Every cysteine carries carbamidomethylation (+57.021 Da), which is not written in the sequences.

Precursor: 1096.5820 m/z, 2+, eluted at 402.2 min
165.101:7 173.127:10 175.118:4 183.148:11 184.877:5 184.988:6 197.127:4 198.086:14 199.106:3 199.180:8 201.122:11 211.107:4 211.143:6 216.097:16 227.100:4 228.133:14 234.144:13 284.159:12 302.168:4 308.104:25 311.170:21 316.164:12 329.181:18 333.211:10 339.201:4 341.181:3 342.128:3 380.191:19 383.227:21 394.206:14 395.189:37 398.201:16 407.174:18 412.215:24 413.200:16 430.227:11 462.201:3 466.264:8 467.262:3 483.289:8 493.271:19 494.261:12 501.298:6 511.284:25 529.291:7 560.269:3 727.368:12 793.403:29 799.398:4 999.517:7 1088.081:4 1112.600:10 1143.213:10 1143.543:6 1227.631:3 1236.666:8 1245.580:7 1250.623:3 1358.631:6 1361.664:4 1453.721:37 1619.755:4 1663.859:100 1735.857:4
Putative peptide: QSITVPIPEDISLYQFVSR
Chance of being right: 99%
Competing matches: none
Modifications: none; Formula: C100H158N24O31; Intensity explained: 51%; Backbone bonds with an ion: 10 of 18; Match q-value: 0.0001; Residues the ladder does not order: Q1-S2, P6-I7, P8-E9, S12-L13, Y14-S18
Peak annotations:
y1	175.118
y6	799.398
y8	999.517
y9	1112.600
y10	1227.631
y12	1453.721
y12^2	727.368
y14	1663.859
b2	216.097
b3	329.181
b4	430.227
b5	529.291
b2-H2O	198.086
b3-H2O	311.170
b4-H2O	412.215
b4-NH3	413.200
b5-H2O	511.284
a5	501.298
internal-SI-CO	173.127
internal-PI-CO	183.148
internal-VP	197.127
internal-PE-CO	199.106
internal-SI	201.122
internal-PI	211.143
internal-PE	227.100
internal-SIT-H2O	284.159
internal-SIT	302.168
internal-PED	342.128

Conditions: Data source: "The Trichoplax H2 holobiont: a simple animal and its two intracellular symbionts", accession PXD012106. This sample is of Trichoplax sp. H2 origin. Conditions of this sample: material: whole animals. The peptides result from digestion with trypsin. How were the spectra acquired? On Q Exactive, using HCD.